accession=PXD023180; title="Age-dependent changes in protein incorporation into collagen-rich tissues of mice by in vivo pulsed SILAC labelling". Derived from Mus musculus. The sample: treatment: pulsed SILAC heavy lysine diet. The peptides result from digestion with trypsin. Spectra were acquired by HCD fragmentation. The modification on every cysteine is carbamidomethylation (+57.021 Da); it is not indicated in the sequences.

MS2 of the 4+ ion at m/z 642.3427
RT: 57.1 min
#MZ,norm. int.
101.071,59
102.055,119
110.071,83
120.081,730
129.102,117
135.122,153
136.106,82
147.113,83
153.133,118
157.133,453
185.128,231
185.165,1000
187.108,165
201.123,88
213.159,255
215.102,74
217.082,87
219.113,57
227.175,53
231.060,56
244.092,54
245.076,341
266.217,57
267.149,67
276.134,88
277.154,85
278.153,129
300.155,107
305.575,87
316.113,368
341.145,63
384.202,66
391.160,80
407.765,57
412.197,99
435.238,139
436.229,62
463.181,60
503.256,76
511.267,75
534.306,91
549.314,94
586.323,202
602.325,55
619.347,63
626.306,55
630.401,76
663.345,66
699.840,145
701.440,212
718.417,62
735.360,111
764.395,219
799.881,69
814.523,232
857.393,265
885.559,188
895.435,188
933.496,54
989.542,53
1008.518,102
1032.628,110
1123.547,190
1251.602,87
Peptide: LADVDK(+6.02)DGLLDDEEFALANHLIK(+6.02), 90%
Chemical formula: C101[13C]12H180N28O39; Calculated mass: 2565.3365 Da; Mass error: +2.0 ppm; Cleavages seen: 10 of 22; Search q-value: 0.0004; Neutral mass: 2565.342 Da; Residues whose order the peaks leave open: L1-A2, V4-L9, L10-E14, N19-L21
Fragment matches:
immonium F: 120.081
a2: 157.133
y7: 814.523
b2: 185.128
y6: 701.440
y8: 885.559
y1-H2O: 135.122
immonium E: 102.055
y1: 153.133
y9: 1032.628
b3: 300.155
immonium H: 110.071
y1-NH3: 136.106
y5: 630.401
internal-LANH: 436.229
y7++: 407.765
y2: 266.217
b9: 933.496